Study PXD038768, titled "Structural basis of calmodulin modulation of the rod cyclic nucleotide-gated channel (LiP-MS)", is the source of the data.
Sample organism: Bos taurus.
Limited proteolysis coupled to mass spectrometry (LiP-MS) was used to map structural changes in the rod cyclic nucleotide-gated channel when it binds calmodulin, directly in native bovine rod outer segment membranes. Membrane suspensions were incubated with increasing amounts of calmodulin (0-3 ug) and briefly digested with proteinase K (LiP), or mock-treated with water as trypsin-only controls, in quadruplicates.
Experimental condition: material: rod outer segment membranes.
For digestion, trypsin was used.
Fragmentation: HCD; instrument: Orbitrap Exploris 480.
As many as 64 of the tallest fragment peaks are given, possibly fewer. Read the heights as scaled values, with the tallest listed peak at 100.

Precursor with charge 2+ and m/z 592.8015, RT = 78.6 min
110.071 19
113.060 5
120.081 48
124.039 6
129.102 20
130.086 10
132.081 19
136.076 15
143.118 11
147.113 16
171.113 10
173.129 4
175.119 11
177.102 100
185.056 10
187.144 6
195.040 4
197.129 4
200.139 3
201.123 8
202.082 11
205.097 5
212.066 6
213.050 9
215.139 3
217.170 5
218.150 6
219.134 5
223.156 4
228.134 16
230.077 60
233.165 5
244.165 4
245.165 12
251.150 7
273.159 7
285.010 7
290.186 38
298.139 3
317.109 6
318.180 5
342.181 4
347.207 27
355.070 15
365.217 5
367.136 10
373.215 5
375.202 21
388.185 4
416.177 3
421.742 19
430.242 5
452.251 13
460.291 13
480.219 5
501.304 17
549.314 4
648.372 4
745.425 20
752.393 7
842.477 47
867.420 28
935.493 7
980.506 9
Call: [+57.0215]-FLDSNVSFAK
Reliability: 90%
Theoretical neutral mass: 1183.5873 Da
Precursor mass error: +0.9 ppm
Cleavages seen: 7 of 9
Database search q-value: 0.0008
Source protein: Rod cGMP-specific 3',5'-cyclic phosphodiesterase subunit alpha (PDE6A, P11541)
Protein positions: 12-21
Taxon: Bos taurus
Observed mass: 1183.588 Da
Matched peaks: y1 = 147.113, y2 = 218.150, y3 = 365.217, y4 = 452.251, y7 = 752.393, y8 = 867.420, y9 = 980.506, b1 = 205.097, b2 = 318.180, y1-H2O = 129.102, y1-NH3 = 130.086, y2-H2O = 200.139, y2-NH3 = 201.123, y3-H2O = 347.207, a1 = 177.102, a2 = 290.186, internal DSN = 317.109, internal SNVS = 388.185, internal DSNV = 416.177, F immonium = 120.081